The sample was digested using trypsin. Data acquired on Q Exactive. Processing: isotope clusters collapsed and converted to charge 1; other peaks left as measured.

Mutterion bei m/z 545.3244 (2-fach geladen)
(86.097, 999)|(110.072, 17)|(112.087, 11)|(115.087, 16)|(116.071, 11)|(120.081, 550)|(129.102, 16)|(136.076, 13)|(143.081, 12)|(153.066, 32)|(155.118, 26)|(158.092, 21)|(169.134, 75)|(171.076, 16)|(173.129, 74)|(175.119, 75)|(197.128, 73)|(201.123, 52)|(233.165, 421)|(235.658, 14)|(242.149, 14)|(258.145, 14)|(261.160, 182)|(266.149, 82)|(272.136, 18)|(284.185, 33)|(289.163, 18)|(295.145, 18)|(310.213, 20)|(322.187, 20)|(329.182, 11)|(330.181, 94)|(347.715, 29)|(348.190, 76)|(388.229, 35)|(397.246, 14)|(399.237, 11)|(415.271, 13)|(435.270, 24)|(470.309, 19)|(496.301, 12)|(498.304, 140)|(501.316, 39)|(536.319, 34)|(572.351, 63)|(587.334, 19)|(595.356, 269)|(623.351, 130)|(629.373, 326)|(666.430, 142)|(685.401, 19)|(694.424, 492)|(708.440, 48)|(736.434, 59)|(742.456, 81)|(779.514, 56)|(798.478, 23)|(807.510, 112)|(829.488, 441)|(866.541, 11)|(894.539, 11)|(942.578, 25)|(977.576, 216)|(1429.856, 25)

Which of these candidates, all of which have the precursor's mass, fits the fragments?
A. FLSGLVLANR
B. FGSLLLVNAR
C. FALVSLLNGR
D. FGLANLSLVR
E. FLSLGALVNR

Answer: E
Counting the matched b and y ions gives 8 for A, 3 for B, 3 for C, 2 for D and 11 for E.

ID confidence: near certain, 99%
Peak assignments:
imm L/I	86.097
imm R-NH3	112.087
imm F	120.081
y(1)-NH3	158.092
internal LS-CO	173.129
y(1)	175.119
internal LS	201.123
a(2)	233.165
internal LGA	242.149
internal SLG	258.145
b(2)	261.160
y(2)-NH3	272.136
y(2)	289.163
internal SLGA	329.182
b(3)-H2O	330.181
b(3)	348.190
y(3)	388.229
y(4)	501.316
p-H2O++	536.319
y(5)	572.351
y(6)	629.373
y(7)	742.456
y(8)	829.488
y(9)	942.578